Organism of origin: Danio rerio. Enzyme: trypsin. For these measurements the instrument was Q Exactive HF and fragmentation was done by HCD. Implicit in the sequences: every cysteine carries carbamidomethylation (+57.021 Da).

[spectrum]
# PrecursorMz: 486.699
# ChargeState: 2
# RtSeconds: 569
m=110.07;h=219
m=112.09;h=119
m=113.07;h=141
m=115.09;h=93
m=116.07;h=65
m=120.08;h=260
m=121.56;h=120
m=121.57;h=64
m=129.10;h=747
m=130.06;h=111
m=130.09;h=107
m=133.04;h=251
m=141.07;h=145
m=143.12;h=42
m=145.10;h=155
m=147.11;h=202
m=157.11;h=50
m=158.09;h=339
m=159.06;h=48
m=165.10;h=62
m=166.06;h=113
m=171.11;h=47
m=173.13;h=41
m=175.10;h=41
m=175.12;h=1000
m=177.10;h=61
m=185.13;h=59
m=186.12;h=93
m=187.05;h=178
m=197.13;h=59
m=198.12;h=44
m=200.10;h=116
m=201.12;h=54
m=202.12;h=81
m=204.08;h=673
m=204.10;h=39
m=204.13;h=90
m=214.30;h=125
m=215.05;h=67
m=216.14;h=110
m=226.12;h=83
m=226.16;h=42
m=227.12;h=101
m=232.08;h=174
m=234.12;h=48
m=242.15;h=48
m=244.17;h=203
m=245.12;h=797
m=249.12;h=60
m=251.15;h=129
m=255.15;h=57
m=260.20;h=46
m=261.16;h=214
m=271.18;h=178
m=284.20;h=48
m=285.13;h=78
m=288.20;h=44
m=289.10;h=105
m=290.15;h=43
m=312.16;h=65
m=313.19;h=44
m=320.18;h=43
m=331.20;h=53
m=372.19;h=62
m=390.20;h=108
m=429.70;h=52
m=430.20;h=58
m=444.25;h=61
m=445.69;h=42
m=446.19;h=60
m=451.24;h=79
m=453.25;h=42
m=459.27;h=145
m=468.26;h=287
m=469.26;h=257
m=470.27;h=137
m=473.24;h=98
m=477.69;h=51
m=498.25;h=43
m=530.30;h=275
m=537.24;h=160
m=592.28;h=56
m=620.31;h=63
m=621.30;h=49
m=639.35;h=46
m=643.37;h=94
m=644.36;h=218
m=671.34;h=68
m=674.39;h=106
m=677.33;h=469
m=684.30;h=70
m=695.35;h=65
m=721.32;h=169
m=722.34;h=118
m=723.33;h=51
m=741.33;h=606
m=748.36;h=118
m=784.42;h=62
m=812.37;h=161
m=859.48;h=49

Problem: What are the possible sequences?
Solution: CAGFM[Oxidation]EGGK, almost certain

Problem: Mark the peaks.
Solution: 129.10 is y1-H2O; 204.08 is a2; 741.33 is y7; 677.33 is y7-CH4SO; 120.08 is F immonium; 133.04 is a1; 261.16 is y3; 147.11 is y1; 232.08 is b2; 812.37 is y8; 537.24 is y5; 748.36 is y8-CH4SO; 390.20 is y4; 130.09 is y1-NH3; 289.10 is b3; 473.24 is y5-CH4SO; 186.12 is y2-H2O; 204.13 is y2; 684.30 is y6; 620.31 is y6-CH4SO; 372.19 is y4-H2O; 477.69 is parent-H2O++

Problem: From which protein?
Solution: Zgc:92590 isoform X1 (zgc:92590, A0AC58HGA1), residues 186 to 194; the same sequence is also encoded elsewhere (other genes: 3).